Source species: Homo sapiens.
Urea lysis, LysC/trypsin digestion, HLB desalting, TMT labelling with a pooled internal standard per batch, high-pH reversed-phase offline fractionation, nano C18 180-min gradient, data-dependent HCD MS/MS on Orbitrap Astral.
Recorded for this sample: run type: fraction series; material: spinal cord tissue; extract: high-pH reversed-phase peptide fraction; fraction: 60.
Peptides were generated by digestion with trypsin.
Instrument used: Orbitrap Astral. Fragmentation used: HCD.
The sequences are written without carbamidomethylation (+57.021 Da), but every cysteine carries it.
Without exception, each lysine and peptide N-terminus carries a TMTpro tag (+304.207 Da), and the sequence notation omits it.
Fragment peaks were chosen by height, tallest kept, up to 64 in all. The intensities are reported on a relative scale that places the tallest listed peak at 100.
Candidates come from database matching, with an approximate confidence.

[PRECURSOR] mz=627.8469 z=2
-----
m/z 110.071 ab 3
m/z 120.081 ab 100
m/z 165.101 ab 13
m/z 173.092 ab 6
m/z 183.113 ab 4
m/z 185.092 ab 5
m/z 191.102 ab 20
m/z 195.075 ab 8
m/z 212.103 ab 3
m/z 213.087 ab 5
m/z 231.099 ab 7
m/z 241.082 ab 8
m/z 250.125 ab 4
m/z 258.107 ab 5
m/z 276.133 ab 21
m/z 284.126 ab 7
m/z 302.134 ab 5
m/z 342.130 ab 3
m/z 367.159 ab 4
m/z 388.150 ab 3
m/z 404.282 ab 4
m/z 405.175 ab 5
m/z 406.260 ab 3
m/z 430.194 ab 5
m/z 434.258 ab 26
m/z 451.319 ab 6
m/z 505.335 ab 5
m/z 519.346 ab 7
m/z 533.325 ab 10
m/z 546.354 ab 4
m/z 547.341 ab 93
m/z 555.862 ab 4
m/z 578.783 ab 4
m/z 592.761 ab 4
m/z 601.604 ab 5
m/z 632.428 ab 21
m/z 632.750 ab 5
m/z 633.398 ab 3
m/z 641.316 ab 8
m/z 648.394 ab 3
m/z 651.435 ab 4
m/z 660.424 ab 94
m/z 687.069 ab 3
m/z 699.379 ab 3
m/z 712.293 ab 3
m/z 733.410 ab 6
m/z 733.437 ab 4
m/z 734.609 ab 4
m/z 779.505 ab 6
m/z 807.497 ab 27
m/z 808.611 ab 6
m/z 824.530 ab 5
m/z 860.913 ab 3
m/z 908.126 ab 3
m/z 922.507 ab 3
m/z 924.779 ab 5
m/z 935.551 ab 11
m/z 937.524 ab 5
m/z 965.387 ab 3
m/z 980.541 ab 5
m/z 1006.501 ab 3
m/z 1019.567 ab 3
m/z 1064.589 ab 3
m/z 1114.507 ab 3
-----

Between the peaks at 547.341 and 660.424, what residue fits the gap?
Gap 113.083: leucine or isoleucine (L/I), residue mass 113.084.

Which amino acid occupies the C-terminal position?
Alanine, symbol A.

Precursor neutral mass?
1253.679 Da, from (m/z − 1.00728) × 2.

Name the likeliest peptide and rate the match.
ELIFQETA
Estimated confidence: 98%

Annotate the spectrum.
120.081 imm(F), 660.424 b3, 547.341 b2, 807.497 b4, 434.258 b1, 632.428 a3, 276.133 FQ internal, 191.102 y2, 935.551 b5, 519.346 a2, 231.099 ET internal, 173.092 y2-H2O, 430.194 y4-H2O, 405.175 FQE internal, 302.134 y3-H2O, 258.107 QE internal, 213.087 ET-H2O internal, 406.260 a1, 1064.589 b6

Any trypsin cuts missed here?
None were missed.

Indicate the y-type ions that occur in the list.
y2.

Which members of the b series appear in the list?
b1, b2, b3, b4, b5 and b6.